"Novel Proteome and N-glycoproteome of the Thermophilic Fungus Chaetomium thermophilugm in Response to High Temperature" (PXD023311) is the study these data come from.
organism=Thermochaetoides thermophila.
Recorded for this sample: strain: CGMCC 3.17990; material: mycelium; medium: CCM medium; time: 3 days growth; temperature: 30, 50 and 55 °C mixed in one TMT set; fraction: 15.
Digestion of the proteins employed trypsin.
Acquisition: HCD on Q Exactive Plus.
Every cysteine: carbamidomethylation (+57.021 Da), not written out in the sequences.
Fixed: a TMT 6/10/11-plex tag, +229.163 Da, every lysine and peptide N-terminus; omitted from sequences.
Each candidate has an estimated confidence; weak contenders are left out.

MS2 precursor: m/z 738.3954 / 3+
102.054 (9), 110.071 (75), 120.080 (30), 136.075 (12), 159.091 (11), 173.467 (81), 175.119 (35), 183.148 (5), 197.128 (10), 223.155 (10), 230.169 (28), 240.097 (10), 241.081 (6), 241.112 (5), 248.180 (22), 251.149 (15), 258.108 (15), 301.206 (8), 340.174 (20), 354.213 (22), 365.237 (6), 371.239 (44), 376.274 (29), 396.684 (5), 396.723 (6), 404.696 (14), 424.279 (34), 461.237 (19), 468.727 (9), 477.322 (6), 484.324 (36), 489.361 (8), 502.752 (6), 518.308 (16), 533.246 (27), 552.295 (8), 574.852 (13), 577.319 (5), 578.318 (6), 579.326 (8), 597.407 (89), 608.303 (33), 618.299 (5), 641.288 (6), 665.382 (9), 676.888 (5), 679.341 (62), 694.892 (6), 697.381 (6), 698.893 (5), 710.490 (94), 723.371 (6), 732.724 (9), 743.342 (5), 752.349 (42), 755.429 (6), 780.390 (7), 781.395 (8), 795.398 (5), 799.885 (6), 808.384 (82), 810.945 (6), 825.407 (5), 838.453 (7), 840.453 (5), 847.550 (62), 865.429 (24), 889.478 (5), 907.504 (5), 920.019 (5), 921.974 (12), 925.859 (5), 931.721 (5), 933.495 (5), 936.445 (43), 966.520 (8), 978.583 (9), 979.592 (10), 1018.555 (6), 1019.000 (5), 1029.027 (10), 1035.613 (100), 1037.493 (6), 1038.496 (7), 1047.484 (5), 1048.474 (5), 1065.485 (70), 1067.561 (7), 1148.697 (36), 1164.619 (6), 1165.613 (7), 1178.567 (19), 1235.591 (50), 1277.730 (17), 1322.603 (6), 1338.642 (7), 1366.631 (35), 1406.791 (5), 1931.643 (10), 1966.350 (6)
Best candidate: ACFAEQELGMHLLLPVR
Assignment confidence: 99%
Lower-ranked matches: none close
PTMs: only the fixed ones | Chemical formula: C96[13C]4H162N25[15N]O26S2 | Calculated mass: 2212.1700 Da | Precursor mass error: -2.5 ppm | Bond coverage: 15 of 16 | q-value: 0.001 | From protein: Glutathione S-transferase-like protein (CTHT_0020140, G0S391) | Position in protein: 103-119 | Neutral mass: 2212.164 Da | Cleavage: one end was not made by the enzyme
Ions assigned:
y9: 1035.613
y6: 710.490
y5: 597.407
b5: 808.384
immonium H: 110.071
b7: 1065.485
b4: 679.341
y7: 847.550
b9: 1235.591
y3: 371.239
b6: 936.445
b11²⁺: 752.349
y10: 1148.697
y4: 484.324
b10: 1366.631
y1: 175.119
y7²⁺: 424.279
b3: 608.303
immonium F: 120.080
intact tag: 230.169
b13²⁺: 865.429
y3-NH3: 354.213
b2: 461.237
b8: 1178.567
y11: 1277.730
y9²⁺: 518.308
int. HL: 251.149
int. EQ: 258.108
y10²⁺: 574.852
b14²⁺: 921.974
int. PV: 197.128
int. HL-CO: 223.155
y8 13C: 979.592
int. EQ-H2O: 240.097
immonium E: 102.054
parent-NH3³⁺: 732.724
y8: 978.583
b1: 301.206
a7 13C: 1038.496
a5: 780.390
a10: 1338.642
a7: 1037.493
y12-NH3²⁺: 694.892
b12-H2O²⁺: 799.885
b7-H2O: 1047.484
b11-H2O²⁺: 743.342